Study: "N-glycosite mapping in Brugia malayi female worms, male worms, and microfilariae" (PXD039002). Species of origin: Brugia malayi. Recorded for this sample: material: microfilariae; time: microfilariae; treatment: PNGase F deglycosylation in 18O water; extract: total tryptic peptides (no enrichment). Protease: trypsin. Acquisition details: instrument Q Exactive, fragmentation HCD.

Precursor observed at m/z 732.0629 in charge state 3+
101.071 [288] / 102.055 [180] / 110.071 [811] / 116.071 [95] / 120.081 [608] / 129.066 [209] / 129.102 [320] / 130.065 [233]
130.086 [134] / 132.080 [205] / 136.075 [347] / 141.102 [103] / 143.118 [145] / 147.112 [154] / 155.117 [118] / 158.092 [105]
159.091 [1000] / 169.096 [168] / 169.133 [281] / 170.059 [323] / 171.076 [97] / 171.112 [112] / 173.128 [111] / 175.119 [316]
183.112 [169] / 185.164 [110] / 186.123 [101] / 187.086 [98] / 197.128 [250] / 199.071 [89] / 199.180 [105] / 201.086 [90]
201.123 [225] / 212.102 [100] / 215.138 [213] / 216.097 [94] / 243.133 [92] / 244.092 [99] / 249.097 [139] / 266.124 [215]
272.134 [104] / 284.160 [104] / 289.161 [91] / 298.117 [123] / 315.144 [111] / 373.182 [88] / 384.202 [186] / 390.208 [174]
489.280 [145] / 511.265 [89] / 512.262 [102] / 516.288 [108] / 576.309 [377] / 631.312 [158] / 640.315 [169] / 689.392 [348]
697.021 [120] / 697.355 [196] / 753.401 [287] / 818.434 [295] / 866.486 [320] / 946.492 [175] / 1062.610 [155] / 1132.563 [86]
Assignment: FVHQQLLPVWQELSVTNR
Confidence: 99%
Chemical formula: C101H156N28O27
Theoretical neutral mass: 2193.1695 Da
Mass error: -1.2 ppm
Intensity explained: 65%
Bonds covered: 14 of 17
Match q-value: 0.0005
Source protein: Bm1914 (Bm1914, A0A0H5S9M2)
Position in protein: 84-101
Protein's organism: Brugia malayi
Order not fixed by the main ion series: F1-H3, P8-V9
Peak assignments: 175.119: y1, 289.161: y2, 390.208: y3, 489.280: y4, 576.309: y5, 689.392: y6, 818.434: y7, 946.492: y8, 1132.563: y9, 384.202: b3, 512.262: b4, 640.315: b5, 753.401: b6, 866.486: b7, 1062.610: b9, 158.092: y1-NH3, 272.134: y2-NH3, 373.182: y3-NH3, 169.133: int. PV-CO, 173.128: int. LS-CO, 183.112: int. LS-H2O, 197.128: int. PV, 201.123: int. LS, 215.138: int. EL-CO, 216.097: int. TN, 243.133: int. EL, 266.124: int. HQ, 315.144: int. WQ, 511.265: int. PVWQ, 101.071: imm. Q, 102.055: imm. E, 110.071: imm. H, 120.081: imm. F, 159.091: imm. W